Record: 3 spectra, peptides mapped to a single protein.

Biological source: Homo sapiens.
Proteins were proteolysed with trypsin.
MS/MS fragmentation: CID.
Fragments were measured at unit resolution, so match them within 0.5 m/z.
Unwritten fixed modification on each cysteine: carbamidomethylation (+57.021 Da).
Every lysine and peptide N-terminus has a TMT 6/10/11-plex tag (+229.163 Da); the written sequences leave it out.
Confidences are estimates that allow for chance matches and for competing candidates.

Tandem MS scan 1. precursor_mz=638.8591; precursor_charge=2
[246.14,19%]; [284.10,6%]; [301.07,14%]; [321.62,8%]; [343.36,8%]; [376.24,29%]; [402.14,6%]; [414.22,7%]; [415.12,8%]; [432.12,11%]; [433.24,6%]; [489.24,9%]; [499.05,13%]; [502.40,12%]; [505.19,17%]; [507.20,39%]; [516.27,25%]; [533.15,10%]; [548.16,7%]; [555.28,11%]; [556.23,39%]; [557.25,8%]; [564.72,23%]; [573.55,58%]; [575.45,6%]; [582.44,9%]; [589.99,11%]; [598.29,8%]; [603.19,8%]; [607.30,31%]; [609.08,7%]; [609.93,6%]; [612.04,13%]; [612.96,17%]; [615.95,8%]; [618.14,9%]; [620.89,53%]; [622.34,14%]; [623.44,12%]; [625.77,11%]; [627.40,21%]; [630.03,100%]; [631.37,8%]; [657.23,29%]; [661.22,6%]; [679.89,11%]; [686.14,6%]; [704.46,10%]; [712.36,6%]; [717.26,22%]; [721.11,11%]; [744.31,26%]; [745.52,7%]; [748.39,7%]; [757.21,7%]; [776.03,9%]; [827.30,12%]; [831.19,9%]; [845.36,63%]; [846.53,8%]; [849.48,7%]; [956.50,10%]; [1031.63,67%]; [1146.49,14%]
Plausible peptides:
1. LNVTSTWNL	secure, 99%
Annotation:
  246.14 y2
  415.12 y3-17
  432.12 y3
  533.15 y4
  556.23 b3
  557.25 b3 13C
  603.19 y5-17
  630.03 precursor-18^2
  657.23 b4
  721.11 y6
  744.31 b5
  827.30 b6-18
  845.36 b6
  846.53 b6 13C
  1031.63 b7

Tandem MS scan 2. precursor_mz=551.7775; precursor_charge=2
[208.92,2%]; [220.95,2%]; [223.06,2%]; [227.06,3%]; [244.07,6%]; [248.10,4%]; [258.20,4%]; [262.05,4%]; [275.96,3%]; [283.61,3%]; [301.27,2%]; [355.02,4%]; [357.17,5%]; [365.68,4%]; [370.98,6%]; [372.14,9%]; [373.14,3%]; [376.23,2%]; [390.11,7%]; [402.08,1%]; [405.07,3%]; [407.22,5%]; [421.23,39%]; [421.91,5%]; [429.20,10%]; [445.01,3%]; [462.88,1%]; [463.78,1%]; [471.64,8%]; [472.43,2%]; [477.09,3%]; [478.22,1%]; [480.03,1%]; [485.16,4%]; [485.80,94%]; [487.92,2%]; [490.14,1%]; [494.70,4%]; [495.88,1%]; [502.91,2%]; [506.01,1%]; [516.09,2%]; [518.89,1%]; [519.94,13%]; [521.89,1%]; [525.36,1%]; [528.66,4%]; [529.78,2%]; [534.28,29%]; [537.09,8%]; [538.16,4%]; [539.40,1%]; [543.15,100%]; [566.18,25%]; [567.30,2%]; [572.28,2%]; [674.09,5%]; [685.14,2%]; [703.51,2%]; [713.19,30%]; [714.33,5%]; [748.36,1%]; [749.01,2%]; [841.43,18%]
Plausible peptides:
1. AQHFQEN	secure, 99%
Annotation:
  244.07 y2-18
  262.05 y2
  372.14 y3-18
  390.11 y3
  421.23 b5^2
  429.20 b2
  485.80 b6^2
  519.94 y4-17
  537.09 y4
  566.18 b3
  567.30 b3 13C
  674.09 y5
  713.19 b4
  714.33 b4 13C
  841.43 b5

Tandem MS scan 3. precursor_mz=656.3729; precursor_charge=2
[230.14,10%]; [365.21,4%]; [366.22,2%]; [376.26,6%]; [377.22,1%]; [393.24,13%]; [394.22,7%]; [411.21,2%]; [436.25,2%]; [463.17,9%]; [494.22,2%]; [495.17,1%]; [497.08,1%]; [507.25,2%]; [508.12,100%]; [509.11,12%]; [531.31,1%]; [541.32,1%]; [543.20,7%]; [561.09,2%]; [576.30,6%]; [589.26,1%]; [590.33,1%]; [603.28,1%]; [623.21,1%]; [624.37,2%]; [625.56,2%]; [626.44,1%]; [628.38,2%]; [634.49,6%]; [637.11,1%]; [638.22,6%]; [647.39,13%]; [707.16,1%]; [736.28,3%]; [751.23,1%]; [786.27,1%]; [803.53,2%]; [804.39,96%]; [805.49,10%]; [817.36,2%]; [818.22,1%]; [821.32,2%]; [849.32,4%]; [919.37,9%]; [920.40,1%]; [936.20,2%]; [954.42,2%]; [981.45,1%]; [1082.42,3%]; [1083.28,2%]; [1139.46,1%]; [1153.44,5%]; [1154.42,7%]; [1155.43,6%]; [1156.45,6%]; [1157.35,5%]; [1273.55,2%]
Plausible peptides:
1. YDPMISK	secure, 99%
Annotation:
  365.21 a1
  376.26 y1
  377.22 y1 13C
  393.24 b1
  463.17 y2
  508.12 b2
  509.11 b2 13C
  576.30 y3
  647.39 precursor-18^2
  736.28 b4
  804.39 y5
  805.49 y5 13C
  849.32 b5
  919.37 y6
  920.40 y6 13C

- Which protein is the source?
  Propionyl-CoA carboxylase alpha chain, mitochondrial (PCCA, P05165).

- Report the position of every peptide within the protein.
  YDPMISK (445-451), AQHFQEN (540-546), LNVTSTWNL (590-598).

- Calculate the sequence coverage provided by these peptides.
  Sequence coverage is 3% (23 of 728 residues).